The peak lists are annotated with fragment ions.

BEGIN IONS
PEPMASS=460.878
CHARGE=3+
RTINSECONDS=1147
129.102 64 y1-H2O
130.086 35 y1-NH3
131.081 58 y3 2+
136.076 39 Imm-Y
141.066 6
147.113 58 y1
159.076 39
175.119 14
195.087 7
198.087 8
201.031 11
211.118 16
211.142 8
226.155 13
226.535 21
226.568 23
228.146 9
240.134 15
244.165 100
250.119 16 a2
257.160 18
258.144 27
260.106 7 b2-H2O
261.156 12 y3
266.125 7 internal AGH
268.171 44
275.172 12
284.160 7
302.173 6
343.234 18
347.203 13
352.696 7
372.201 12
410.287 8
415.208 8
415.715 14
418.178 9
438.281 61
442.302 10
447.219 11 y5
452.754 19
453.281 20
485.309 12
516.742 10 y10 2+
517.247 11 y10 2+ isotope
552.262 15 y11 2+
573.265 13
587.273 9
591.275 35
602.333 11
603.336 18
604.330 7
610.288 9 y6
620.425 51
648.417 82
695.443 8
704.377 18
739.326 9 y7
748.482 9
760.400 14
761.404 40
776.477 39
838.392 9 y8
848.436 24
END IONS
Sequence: NYAGHVEYGEGGK
Confidence in the match: very strong
Modifications: none
Formula: C60H85N17O21
Bond coverage: 8 of 12
Neutral mass: 1379.612 Da
Cleavage: one end was not made by the enzyme

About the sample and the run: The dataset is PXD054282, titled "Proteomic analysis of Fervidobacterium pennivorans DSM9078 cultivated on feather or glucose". Origin (species): Fervidobacterium pennivorans DSM 9078. Conditions of this sample: strain: DSM 9078; genome: CP003260. Proteins were cut into peptides with trypsin. Run on Orbitrap Exploris 480.